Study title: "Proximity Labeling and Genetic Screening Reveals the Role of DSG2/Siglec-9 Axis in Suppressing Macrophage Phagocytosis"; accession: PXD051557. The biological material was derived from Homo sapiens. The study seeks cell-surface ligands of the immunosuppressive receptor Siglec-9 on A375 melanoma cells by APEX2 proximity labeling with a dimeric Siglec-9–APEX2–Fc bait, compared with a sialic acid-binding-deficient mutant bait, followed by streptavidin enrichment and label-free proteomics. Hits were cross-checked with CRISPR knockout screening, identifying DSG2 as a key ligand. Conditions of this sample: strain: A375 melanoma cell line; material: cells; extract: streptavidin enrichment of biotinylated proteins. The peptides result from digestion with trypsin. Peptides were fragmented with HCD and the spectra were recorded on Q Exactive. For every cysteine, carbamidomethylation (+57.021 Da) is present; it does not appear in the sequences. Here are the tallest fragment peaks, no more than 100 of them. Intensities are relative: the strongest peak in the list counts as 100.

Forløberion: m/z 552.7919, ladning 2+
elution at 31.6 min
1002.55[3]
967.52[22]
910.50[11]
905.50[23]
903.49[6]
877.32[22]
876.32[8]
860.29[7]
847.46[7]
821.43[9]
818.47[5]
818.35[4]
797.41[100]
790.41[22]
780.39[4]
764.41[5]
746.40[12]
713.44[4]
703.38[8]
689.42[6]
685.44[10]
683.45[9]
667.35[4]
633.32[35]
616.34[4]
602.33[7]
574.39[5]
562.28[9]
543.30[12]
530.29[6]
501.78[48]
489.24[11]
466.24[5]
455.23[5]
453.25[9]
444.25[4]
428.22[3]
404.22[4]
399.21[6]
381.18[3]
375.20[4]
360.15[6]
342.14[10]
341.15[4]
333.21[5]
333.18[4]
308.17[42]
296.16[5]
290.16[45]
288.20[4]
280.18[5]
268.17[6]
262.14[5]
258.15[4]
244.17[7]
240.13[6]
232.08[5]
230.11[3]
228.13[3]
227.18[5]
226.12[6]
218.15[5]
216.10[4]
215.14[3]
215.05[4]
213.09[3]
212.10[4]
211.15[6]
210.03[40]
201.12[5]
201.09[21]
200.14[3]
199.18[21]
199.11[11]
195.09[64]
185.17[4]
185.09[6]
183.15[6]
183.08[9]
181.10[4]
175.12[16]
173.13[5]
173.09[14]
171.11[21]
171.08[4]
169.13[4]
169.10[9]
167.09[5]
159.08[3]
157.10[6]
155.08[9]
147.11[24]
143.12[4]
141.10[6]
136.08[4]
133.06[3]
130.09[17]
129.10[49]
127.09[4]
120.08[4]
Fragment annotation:
175.12: y1
797.41: y7
399.21: y7++
910.50: y8
967.52: y9
195.09: b2
308.17: b3
780.39: y7-NH3
290.16: b3-H2O
167.09: a2
280.18: a3
268.17: int GIP
Peptide call: HGIPMSHVAR (prob. 0.90)
Modifications: none; Molecular formula: C47H77N17O12S; Intensity explained: 30%; Bond coverage: 4 of 9; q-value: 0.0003; Protein: Low molecular weight phosphotyrosine protein phosphatase (ACP1, P24666); Location: 67-76; Organism: Homo sapiens; Precursor neutral mass: 1103.569 Da; Order not fixed by the main ion series: P4-A9